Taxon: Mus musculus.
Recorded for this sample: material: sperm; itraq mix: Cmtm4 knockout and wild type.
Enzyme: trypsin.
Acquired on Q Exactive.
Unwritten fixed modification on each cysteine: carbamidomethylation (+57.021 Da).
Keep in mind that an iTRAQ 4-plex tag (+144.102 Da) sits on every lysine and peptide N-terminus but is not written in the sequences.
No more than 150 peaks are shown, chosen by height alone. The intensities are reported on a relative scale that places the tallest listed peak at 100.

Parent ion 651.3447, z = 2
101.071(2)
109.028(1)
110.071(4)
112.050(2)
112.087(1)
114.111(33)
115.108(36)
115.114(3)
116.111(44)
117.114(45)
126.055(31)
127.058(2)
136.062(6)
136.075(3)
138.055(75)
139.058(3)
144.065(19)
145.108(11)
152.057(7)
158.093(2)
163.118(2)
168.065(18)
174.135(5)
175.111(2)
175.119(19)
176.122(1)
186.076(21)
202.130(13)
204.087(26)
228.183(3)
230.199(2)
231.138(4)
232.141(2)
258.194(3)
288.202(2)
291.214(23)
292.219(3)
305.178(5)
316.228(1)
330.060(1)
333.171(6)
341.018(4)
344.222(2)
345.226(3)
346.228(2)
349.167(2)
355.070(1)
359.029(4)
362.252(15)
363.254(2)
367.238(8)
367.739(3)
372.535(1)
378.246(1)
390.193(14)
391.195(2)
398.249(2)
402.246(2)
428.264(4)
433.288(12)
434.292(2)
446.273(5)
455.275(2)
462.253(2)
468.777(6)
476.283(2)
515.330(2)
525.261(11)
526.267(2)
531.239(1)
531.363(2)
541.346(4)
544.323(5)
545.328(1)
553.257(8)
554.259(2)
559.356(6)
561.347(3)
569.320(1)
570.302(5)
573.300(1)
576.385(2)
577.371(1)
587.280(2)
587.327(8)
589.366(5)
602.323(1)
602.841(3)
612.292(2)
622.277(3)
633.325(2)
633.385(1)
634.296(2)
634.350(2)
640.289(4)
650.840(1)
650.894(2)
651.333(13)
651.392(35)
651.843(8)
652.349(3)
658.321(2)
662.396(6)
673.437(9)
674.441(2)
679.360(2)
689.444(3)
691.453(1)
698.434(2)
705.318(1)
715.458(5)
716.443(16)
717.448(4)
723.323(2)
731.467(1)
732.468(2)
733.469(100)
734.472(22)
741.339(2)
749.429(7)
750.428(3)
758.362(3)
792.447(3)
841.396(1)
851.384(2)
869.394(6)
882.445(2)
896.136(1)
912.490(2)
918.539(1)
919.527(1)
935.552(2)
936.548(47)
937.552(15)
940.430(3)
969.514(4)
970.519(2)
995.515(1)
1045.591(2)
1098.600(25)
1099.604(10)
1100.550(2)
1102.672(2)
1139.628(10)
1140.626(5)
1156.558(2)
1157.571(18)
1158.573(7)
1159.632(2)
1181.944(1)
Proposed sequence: GMGYSTQAAK
Probability correct: 99%
Runners-up: nothing close
Molecular formula: C50[13C]6H92N14[15N]2O17S
Calculated mass: 1300.6689 Da
Precursor mass error: +4.6 ppm
Matched intensity: 32%
Taxon: Mus musculus
Measured neutral mass: 1300.675 Da
Labelled peaks: y(1) 291.214, y(2) 362.252, y(3) 433.288, y(4) 561.347, y(5) 662.396, y(6) 749.429, y(7) 912.490, y(8) 969.514, y(9) 1100.550, b(1) 202.130, b(2) 333.171, b(3) 390.193, b(4) 553.257, b(5) 640.289, b(6) 741.339, b(7) 869.394, b(8) 940.430, y(2)-17 345.226, y(4)-17 544.323, b(5)-18 622.277, b(6)-18 723.323, b(7)-18 851.384, a(1) 174.135, a(2) 305.178, a(4) 525.261, a(5) 612.292, a(7) 841.396, immonium Q 101.071, immonium Y 136.075, whole tag 145.108, reporter 114.111, reporter 115.108, reporter 115.114, reporter 116.111, reporter 117.114, y(1) isotope 292.219, y(2) isotope 363.254, b(3) isotope 391.195, y(3) isotope 434.292, a(4) isotope 526.267, y(4)-17 isotope 545.328, b(4) isotope 554.259, y(6) isotope 750.428, y(8) isotope 970.519